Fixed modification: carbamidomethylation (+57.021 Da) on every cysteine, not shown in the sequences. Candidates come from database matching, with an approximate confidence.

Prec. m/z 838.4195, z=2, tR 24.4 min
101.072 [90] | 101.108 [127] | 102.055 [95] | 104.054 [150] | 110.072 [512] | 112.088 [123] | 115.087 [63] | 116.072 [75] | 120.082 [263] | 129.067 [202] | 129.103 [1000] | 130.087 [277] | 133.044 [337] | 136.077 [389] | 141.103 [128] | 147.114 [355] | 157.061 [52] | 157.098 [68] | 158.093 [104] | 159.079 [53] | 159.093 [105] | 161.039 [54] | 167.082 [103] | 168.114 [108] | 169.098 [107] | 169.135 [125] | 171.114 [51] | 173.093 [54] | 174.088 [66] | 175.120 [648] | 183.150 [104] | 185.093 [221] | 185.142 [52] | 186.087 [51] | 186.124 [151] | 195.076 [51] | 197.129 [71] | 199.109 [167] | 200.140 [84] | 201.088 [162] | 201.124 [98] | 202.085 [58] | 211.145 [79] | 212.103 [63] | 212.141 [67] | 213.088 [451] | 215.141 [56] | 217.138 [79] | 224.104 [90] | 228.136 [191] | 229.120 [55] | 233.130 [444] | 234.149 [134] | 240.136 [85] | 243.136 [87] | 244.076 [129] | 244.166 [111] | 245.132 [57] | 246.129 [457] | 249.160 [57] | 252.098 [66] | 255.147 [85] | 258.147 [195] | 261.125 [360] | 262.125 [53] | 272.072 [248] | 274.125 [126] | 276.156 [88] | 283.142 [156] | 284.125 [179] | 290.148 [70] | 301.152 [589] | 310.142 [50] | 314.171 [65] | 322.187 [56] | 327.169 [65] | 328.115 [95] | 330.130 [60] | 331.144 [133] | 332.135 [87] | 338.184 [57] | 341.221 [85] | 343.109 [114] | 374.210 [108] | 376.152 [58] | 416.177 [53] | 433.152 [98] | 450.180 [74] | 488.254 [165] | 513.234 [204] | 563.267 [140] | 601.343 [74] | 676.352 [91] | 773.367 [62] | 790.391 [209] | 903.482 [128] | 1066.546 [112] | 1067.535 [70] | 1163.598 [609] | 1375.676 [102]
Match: KGDPDPYINILCDR
Estimated confidence: almost certain, 99%
Also possible: n/a
Molecular formula: C72H114N20O24S
Precursor error: +12.5 ppm
Bonds covered: 11 of 13
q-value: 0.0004
Neutral mass: 1674.824 Da
Interpreted peaks:
- y1, 175.120
- y9, 1163.598
- b3, 301.152
- immonium Y, 136.077
- immonium C(cam), 133.044
- y6, 790.391
- b5, 513.234
- b3-NH3, 284.125
- internal PYIN, 488.254
- b3-H2O, 283.142
- b2, 186.124
- y4, 563.267
- y7, 903.482
- a1, 101.108
- immonium R-NH3, 112.088
- y8, 1066.546
- b2-H2O, 168.114
- internal PYI, 374.210
- b2-NH3, 169.098
- y1-NH3, 158.093
- y11, 1375.676
- y3-NH3, 433.152
- internal DPD, 328.115
- y5, 676.352
- internal INI, 341.221
- internal PYINI, 601.343
- y3, 450.180
- y2, 290.148
- y6-NH3, 773.367
- internal DPY, 376.152
- internal PDP, 310.142

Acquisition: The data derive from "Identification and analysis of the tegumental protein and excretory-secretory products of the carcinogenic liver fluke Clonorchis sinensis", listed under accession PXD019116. The study covers Rattus norvegicus and Clonorchis sinensis. Experimental condition: time: adult stage. The proteins had been digested by trypsin. The instrument was LTQ Orbitrap Elite.